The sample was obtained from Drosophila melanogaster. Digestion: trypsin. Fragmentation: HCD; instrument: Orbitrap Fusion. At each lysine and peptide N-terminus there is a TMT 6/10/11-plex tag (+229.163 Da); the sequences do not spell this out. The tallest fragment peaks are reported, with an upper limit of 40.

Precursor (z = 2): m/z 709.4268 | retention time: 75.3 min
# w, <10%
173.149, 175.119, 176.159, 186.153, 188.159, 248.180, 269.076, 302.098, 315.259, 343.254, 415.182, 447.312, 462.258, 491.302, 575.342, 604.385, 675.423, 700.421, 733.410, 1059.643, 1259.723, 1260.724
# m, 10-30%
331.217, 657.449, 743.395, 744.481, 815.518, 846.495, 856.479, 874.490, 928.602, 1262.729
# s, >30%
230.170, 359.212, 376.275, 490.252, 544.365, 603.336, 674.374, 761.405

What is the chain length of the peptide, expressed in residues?
Residue count: 9.

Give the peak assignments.
376.275 = y1+ | 447.312 = y2+ | 544.365 = y3+ | 657.449 = y4+ | 744.481 = y5+ | 815.518 = y6+ | 928.602 = y7+ | 1059.643 = y8+ | 359.212 = b1+ | 490.252 = b2+ | 603.336 = b3+ | 674.374 = b4+ | 761.405 = b5+ | 874.490 = b6+ | 743.395 = b5-H2O+ | 856.479 = b6-H2O+ | 331.217 = a1+ | 462.258 = a2+ | 575.342 = a3+ | 733.410 = a5+ | 846.495 = a6+ | 700.421 = p-H2O++ | 230.170 = tag ion

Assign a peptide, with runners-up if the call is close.
EMLASLPAK
Certainty: 99%

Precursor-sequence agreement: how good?
Compared with the calculated m/z (709.4281), the error amounts to -1.8 ppm.